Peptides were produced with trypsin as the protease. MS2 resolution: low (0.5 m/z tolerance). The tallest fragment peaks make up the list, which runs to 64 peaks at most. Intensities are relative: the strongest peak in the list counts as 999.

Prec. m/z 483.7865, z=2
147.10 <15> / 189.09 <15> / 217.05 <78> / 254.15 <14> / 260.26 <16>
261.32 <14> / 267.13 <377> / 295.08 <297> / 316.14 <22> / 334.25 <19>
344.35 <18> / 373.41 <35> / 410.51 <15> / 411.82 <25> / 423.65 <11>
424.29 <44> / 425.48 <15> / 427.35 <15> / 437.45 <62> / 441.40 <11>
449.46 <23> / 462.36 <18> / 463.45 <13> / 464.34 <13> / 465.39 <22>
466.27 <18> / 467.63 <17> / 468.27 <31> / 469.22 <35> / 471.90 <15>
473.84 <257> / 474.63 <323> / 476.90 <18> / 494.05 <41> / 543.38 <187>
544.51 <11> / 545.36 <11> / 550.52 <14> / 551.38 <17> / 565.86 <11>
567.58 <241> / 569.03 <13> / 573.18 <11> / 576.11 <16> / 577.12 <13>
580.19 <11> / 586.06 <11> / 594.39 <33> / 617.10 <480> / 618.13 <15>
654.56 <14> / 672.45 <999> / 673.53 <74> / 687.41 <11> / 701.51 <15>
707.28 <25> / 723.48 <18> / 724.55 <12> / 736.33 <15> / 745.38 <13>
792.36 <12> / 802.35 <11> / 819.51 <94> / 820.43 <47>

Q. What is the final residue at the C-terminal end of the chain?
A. Lysine, i.e. K.

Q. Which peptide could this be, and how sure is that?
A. {"FFEGLILK": "high, 99%"}

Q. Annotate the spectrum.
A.
| m/z | ion |
|---|---|
| 672.45 | y6+ |
| 267.13 | a2+ |
| 474.63 | p-H2O++ |
| 295.08 | b2+ |
| 543.38 | y5+ |
| 819.51 | y7+ |
| 673.53 | y6+ isotope |
| 424.29 | b3+ |
| 373.41 | y3+ |
| 469.22 | y4-NH3+ |
| 594.39 | b5+ |
| 468.27 | y4-H2O+ |
| 707.28 | b6+ |
| 425.48 | b3+ isotope |
| 544.51 | y5+ isotope |